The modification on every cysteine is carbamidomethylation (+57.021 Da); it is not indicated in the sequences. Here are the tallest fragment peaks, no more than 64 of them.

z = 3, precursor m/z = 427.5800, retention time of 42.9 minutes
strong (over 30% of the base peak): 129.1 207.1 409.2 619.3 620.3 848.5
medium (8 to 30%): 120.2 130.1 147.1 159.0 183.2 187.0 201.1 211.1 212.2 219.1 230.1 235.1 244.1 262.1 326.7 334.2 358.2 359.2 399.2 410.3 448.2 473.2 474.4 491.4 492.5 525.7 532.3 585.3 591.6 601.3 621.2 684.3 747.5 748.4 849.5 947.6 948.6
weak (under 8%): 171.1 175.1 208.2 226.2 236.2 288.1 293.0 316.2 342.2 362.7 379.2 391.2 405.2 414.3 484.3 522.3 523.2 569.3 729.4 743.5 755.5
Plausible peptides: {"VSFVTKPLFDK": 0.99}
PTMs: none
Theoretical neutral mass: 1279.7176 Da
Bond coverage: 10 of 10
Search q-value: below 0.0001
Neutral mass: 1279.718 Da
Fragment matches: y1-H2O = 129.1, y1 = 147.1, b2 = 187.0, y2 = 262.1, b3-H2O = 316.2, b3 = 334.2, y3-H2O = 391.2, a4 = 405.2, y3 = 409.2, y3 M+1 = 410.3, y4 = 522.3, y10 2+ = 591.6, y5-H2O = 601.3, y5 = 619.3, y5 M+1 = 620.3, y6-H2O = 729.4, y6 = 747.5, y6 M+1 = 748.4, y7 = 848.5, y7 M+1 = 849.5, y8 = 947.6, y8 M+1 = 948.6

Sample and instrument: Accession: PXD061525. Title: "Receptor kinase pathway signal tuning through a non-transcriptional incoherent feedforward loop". Sample source (organism): Arabidopsis thaliana. Conditions of this sample: treatment: CLE45 peptide; material: roots; dose: 20 nM; time: 3 h treatment; extract: anti-GFP immunoprecipitate, gel lane 15-250 kDa. Digest: trypsin. Note that the instrument was Orbitrap Fusion. Low-resolution MS/MS; allow 0.5 m/z on fragment masses.